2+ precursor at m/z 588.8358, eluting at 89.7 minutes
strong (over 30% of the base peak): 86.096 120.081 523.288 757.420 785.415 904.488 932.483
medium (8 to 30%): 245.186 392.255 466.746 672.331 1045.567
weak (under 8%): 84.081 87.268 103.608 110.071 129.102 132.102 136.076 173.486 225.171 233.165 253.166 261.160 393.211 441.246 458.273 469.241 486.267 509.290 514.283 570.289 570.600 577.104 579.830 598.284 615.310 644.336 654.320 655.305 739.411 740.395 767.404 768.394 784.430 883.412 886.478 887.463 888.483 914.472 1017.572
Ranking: {"RLSEEGIFLL": "almost certain"}
Mods: none
Monoisotopic mass: 1175.6550 Da
Bonds covered: 6 of 9
From protein: Protein transport protein Sec24D (SEC24D, O94855)
Location: 912-921
Species: Homo sapiens
Peak identities: [(932.483, "b8"), (785.415, "b7"), (523.288, "b9(2+)"), (120.081, "immonium F"), (86.096, "immonium L/I"), (757.420, "a7"), (904.488, "a8"), (672.331, "b6"), (466.746, "b8(2+)"), (245.186, "y2"), (1045.567, "b9"), (392.255, "y3"), (615.310, "b5"), (132.102, "y1"), (233.165, "int IF-28"), (261.160, "int IF"), (579.830, "precursor-18(2+)"), (1017.572, "a9"), (655.305, "b6-17"), (644.336, "a6"), (486.267, "b4"), (598.284, "b5-17"), (767.404, "b7-18"), (393.211, "b7(2+)"), (469.241, "b4-17"), (253.166, "b2-17"), (768.394, "b7-17"), (458.273, "a4"), (514.283, "b9-18(2+)"), (654.320, "b6-18"), (914.472, "b8-18")]

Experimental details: organism=Homo sapiens. Sample conditions: run type: fraction series; strain: SK-N-MC expressing HLA-A*02:01; material: cells; health: Ewing sarcoma; treatment: interferon gamma; dose: 100 IU/mL; time: 24 h; extract: HLA class I peptides (bb7.2 immunoprecipitation); fraction: 8. Keep in mind that nobody digested this sample with a protease before measuring it. Spectra were recorded on Orbitrap Fusion using HCD fragmentation.